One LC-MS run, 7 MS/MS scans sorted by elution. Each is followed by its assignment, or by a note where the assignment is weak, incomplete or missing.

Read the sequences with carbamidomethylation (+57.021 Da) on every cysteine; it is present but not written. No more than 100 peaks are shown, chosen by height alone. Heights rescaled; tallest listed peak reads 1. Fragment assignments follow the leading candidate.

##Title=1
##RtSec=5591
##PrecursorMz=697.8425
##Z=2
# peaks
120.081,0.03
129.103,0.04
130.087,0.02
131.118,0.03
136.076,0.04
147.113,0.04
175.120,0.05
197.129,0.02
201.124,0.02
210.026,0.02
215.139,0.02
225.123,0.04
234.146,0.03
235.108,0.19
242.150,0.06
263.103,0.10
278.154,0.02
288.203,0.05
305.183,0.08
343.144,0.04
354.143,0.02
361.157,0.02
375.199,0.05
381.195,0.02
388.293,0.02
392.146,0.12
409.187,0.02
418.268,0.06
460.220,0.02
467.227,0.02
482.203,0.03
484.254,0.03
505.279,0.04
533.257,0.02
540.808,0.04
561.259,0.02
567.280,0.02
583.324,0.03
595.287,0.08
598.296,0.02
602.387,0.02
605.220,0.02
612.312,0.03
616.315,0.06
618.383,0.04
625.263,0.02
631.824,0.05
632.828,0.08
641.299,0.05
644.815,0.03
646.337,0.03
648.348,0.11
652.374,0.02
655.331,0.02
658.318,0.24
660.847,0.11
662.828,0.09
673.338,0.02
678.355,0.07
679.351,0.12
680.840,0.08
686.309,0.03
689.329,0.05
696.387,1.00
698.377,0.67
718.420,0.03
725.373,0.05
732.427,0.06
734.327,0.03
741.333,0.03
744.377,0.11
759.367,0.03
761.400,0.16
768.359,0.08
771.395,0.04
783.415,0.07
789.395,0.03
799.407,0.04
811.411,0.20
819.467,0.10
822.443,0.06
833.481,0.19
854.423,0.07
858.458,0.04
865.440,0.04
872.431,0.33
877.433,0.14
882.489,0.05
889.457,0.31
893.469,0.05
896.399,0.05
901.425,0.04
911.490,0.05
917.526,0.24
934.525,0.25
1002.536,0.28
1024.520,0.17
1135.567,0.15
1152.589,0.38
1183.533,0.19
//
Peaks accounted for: 147.113 [y1], 278.154 [y2], 505.279 [y4], 761.400 [y6], 889.457 [y7], 1002.536 [y8], 263.103 [b2], 392.146 [b3], 129.103 [y1-H2O], 130.087 [y1-NH3], 616.315 [y5-NH3], 744.377 [y6-NH3], 872.431 [y7-NH3], 235.108 [a2], 484.254 [int. QQNL], 120.081 [immonium F]
Top hit: DFEIQQQNLMK as its M+1 isotope - 0.99

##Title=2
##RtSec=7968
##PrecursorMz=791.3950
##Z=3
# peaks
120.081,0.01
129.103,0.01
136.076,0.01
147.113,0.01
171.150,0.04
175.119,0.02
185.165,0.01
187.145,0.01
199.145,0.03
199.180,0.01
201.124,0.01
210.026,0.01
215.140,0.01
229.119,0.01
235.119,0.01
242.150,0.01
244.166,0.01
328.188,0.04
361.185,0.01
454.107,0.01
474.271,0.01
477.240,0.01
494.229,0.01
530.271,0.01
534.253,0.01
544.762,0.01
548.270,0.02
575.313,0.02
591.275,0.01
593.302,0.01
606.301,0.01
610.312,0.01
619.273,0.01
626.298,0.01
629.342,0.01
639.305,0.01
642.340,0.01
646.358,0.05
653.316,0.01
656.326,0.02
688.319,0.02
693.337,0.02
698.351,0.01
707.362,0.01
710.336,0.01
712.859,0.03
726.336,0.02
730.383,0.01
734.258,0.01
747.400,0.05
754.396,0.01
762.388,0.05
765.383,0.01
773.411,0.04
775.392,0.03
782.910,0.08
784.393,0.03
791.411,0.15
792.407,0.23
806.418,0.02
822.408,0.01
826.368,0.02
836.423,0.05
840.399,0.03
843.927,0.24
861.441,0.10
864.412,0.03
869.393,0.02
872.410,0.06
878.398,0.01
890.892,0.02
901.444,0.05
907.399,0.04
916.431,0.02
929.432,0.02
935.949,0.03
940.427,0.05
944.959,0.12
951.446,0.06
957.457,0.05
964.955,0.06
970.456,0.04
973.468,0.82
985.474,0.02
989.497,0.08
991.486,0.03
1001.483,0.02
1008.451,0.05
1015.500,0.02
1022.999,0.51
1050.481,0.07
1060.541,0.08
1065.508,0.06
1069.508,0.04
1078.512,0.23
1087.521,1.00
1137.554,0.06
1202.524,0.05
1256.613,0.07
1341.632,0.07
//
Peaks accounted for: no ion series assigned
Top hit: none found

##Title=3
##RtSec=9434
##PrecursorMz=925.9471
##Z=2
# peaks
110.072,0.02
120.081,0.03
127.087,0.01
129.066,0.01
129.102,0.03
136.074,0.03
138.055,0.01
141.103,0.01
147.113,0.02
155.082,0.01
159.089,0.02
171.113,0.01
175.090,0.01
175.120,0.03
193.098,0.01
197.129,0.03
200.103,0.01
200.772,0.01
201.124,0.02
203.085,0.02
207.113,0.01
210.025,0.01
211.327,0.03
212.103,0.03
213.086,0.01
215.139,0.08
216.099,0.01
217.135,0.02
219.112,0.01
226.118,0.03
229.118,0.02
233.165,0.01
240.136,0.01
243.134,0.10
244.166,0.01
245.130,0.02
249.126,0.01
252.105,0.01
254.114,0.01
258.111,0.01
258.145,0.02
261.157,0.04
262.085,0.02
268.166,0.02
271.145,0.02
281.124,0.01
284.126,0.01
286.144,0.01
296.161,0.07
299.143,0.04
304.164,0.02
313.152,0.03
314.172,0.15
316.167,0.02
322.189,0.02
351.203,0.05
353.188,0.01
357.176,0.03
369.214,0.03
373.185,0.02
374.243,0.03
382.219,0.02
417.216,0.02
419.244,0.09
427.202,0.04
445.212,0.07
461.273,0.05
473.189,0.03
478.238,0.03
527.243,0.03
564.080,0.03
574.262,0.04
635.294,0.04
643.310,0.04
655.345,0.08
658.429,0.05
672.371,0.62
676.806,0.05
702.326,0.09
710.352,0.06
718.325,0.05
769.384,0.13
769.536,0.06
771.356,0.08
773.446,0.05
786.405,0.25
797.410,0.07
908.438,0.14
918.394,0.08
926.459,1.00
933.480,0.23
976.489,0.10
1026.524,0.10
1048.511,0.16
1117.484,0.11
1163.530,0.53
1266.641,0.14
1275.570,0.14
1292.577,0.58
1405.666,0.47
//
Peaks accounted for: 147.113 [y1], 261.157 [y2], 374.243 [y3], 461.273 [y4], 672.371 [y6], 786.405 [y7], 933.480 [y8], 1048.511 [y9], 1163.530 [y10], 1292.577 [y11], 1405.666 [y12], 243.134 [b2], 314.172 [b3], 445.212 [b4], 1275.570 [b11], 129.102 [y1-H2O], 655.345 [y6-NH3], 769.384 [y7-NH3], 296.161 [b3-H2O], 427.202 [b4-H2O], 215.139 [a2], 417.216 [a4], 175.090 [int. AM-CO], 201.124 [int. SI], 203.085 [int. AM], 212.103 [int. NP], 217.135 [int. ML-CO], 245.130 [int. ML], 316.167 [int. IAM], 473.189 [int. LEDD], 120.081 [immonium F]
Top hit: EIAMLEDDFNPNSINK as its M+1 isotope - 0.90

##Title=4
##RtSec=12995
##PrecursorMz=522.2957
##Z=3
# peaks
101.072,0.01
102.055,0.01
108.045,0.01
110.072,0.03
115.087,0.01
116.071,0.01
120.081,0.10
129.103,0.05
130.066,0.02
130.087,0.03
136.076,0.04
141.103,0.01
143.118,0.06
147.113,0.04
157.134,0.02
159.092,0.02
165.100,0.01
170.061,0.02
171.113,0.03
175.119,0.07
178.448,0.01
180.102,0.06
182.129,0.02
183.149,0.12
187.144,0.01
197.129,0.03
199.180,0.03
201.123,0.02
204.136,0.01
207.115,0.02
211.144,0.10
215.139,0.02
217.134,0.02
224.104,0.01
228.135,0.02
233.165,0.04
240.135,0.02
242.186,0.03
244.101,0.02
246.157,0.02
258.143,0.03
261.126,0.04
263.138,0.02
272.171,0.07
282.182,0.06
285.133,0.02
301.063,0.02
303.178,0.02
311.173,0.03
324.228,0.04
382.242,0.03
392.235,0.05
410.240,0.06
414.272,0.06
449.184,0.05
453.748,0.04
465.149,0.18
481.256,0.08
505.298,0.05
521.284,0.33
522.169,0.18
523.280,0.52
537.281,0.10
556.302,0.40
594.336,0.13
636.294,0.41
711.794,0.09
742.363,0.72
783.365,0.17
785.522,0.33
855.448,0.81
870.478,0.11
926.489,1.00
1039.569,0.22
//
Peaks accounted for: 175.119 [y1], 272.171 [y2], 556.302 [y4], 742.363 [y6], 855.448 [y7], 926.489 [y8], 1039.569 [y9], 171.113 [b2], 410.240 [b5-H2O], 143.118 [a2], 183.149 [int. PL-CO], 211.144 [int. PL], 240.135 [int. LGS-H2O], 258.143 [int. LGS], 282.182 [int. PLA], 285.133 [int. FH], 110.072 [immonium H], 120.081 [immonium F]
Top hit: GLLGSPLALADFHPR as its M+1 isotope - 0.99

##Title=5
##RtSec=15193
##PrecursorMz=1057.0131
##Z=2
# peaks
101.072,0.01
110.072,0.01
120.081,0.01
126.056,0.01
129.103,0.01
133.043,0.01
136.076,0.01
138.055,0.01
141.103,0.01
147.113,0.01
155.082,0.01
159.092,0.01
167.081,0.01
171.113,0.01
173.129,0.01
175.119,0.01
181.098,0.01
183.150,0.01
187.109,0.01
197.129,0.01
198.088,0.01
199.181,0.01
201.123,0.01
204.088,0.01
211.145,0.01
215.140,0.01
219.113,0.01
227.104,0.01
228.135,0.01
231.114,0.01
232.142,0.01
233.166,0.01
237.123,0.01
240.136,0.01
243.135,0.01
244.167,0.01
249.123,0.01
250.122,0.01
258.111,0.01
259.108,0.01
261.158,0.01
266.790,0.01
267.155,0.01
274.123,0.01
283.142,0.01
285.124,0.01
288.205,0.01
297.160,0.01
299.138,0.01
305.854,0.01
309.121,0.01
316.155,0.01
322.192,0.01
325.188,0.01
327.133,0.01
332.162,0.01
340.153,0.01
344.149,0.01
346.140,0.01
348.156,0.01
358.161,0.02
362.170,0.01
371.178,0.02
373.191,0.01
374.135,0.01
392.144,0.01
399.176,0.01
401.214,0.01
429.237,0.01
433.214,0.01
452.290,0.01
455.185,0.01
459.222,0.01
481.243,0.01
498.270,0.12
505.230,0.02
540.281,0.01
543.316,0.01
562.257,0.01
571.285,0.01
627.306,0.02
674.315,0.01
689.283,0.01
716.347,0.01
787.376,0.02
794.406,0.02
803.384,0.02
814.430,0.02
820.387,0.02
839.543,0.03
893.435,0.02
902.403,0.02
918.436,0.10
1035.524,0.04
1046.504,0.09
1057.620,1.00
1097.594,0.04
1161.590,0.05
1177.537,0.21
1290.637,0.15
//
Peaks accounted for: 175.119 [y1], 401.214 [y3], 498.270 [y4], 627.306 [y5], 918.436 [y7], 1046.504 [y8], 1177.537 [y9], 1290.637 [y10], 803.384 [y13 2+], 392.144 [b3], 505.230 [b4], 820.387 [b7], 481.243 [y4-NH3], 259.108 [b2-H2O], 374.135 [b3-H2O], 689.283 [b6-H2O], 249.123 [a2], 173.129 [int. SL-CO], 201.123 [int. SL], 227.104 [int. EP], 258.111 [int. QE], 344.149 [int. DID], 373.191 [int. IMQ], 429.237 [int. IDSL], 101.072 [immonium Q], 120.081 [immonium F], 136.076 [immonium Y]
Top hit: EFDIDSLIMQYQEPPER as its M+3 isotope - 0.90

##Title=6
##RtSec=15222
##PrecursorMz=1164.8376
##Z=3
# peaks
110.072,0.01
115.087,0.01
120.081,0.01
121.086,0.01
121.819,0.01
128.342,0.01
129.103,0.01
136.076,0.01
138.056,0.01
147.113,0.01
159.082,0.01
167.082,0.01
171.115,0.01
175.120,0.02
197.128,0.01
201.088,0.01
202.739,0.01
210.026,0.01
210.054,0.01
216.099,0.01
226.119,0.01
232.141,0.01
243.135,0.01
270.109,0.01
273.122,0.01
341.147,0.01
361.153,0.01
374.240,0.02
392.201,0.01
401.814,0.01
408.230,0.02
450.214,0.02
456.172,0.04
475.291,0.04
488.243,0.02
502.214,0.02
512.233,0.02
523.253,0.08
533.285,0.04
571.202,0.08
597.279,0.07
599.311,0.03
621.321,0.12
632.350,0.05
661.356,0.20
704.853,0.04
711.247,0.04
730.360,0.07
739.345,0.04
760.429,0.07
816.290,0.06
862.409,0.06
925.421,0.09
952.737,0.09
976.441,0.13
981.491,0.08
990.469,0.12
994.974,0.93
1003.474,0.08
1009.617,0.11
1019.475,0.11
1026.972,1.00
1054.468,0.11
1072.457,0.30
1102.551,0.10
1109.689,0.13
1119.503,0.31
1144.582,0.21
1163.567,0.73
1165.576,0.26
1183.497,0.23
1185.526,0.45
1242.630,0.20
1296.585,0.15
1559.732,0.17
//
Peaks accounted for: 175.120 [y1], 232.141 [y2], 450.214 [y4], 597.279 [y5], 925.421 [y8], 1054.468 [y9], 1183.497 [y10], 1296.585 [y11], 1026.972 [y18 2+], 816.290 [b8], 533.285 [y5-CH4SO], 632.350 [y6-CH4SO], 990.469 [y9-CH4SO], 1119.503 [y10-CH4SO], 994.974 [y18-CH4SO 2+], 341.147 [int. PQD], 456.172 [int. PQDD], 523.253 [int. PPVND], 571.202 [int. PQDDD], 120.081 [immonium F], 121.086 [immonium F 13C]
Top hit: SSPQDDDAFFAEEPPVNDSFLEENDVFAM[Oxidation]GR as its M+1 isotope - 0.90

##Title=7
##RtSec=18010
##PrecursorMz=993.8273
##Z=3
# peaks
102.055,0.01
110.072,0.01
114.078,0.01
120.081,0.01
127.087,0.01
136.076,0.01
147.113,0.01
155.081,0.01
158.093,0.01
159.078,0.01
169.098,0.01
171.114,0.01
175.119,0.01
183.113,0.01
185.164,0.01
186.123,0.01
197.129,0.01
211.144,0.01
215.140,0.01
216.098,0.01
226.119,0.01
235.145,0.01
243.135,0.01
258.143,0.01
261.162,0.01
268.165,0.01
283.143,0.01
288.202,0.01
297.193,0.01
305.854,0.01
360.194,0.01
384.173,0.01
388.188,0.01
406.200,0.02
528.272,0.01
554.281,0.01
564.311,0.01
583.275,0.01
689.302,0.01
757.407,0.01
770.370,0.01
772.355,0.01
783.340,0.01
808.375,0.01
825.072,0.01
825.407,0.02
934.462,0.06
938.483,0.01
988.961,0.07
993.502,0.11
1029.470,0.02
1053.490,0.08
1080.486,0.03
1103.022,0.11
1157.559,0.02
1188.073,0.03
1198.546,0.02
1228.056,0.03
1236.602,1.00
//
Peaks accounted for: 175.119 [y1], 564.311 [y4], 934.462 [y8], 988.961 [y17 2+], 1053.490 [y18 2+], 1103.022 [y19 2+], 1188.073 [y21 2+], 1236.602 [y22 2+], 243.135 [b2], 406.200 [b3], 158.093 [y1-NH3], 388.188 [b3-H2O], 102.055 [a1], 215.140 [a2], 127.087 [int. PG-CO], 155.081 [int. PG], 171.114 [int. GI], 197.129 [int. VP], 261.162 [int. LF], 268.165 [int. PGI], 360.194 [int. YVP], 120.081 [immonium F], 136.076 [immonium Y]
Top hit: ELYVPGIVEAEEEVERAEPGSEELFR as its M+3 isotope - 0.90

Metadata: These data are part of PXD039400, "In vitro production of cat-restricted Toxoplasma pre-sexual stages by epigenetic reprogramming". Species listed for the study: Homo sapiens and Toxoplasma gondii RH. Infected human fibroblasts were lysed in cell lysis buffer. Proteins were stacked on a NuPAGE gel and digested in-gel with trypsin. NanoLC-MS/MS used a 200 cm µPAC column, a 360-min gradient and a Q Exactive HF. Recorded for this sample: strain: RH AP2XII-1 mAID / AP2XI-2 mAID; material: infected human foreskin fibroblast cells; genotype: AP2XII-1 and AP2XI-2 conditional double knockdown (auxin-inducible degron); treatment: indole-3-acetic acid (AP2 depletion); time: 48 h; medium: DMEM with 10% fetal bovine serum. Proteins were subjected to digestion with trypsin. The mass spectrometer was Q Exactive HF.